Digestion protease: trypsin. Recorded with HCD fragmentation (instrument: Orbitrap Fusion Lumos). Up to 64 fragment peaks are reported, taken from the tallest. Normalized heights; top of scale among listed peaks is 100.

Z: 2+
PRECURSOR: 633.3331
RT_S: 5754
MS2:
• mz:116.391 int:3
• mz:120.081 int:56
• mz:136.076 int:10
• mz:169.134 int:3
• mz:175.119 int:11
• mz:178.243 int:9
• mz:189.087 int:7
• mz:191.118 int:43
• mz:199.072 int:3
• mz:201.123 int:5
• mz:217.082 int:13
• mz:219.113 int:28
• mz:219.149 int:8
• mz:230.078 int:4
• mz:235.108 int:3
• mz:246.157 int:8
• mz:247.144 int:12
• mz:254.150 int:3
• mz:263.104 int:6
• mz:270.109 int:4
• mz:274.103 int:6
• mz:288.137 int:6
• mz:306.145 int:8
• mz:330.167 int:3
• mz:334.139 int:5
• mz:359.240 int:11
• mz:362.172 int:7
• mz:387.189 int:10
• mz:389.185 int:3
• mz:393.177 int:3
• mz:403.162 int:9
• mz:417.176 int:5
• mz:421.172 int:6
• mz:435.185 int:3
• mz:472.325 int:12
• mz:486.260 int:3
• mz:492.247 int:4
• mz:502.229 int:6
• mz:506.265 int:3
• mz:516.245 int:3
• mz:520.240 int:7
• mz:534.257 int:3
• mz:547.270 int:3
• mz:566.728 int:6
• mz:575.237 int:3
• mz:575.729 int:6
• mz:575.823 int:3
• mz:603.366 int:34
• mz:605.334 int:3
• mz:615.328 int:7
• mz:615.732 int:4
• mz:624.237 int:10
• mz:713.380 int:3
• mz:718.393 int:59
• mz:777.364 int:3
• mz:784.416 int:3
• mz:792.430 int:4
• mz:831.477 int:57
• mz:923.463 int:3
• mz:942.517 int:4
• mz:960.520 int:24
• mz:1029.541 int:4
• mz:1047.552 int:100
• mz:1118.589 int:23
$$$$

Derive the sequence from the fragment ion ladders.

Taking the precursor at m/z 633.3331 with its charge of 2+, we get a neutral mass of 1264.652 Da.

y ladder from the C-terminus, baseline water + proton = 19.018:
y1 175.119: +156.101 = R
y2 246.157: +71.038 = A
y3 359.240: +113.083 = L/I
y4 472.325: +113.085 = L/I
y5 603.366: +131.041 = M
y6 718.393: +115.027 = D
y7 831.477: +113.084 = L/I
y8 960.520: +129.043 = E
y9 1047.552: +87.032 = S
y10 1118.589: +71.037 = A
From the final y ion to the full peptide (MH+): 147.07 = F

With a proton (1.007) as the starting point, the b ladder from the N-terminus reads:
b2 219.113: +218.106 = a gap that could be A + F
b3 306.145: +87.032 = S
b4 435.185: +129.040 = E

FASELDMLLAR matches; calculated mass 1264.649 Da. The steps do not tell L from I, so the letters chosen there are not shown by the ladders.

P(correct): 99%
Explained peaks: [(120.081, "Imm-F"), (175.119, "y1+"), (189.087, "int(SE-CO)"), (191.118, "a2+"), (199.072, "int(SE-H2O)"), (217.082, "int(SE)"), (219.113, "b2+"), (246.157, "y2+"), (288.137, "b3-H2O+"), (306.145, "b3+"), (330.167, "int(SEL)"), (359.240, "y3+"), (417.176, "b4-H2O+"), (435.185, "b4+"), (472.325, "y4+"), (603.366, "y5+"), (718.393, "y6+"), (831.477, "y7+"), (942.517, "y8-H2O+"), (960.520, "y8+"), (1029.541, "y9-H2O+"), (1047.552, "y9+"), (1118.589, "y10+")]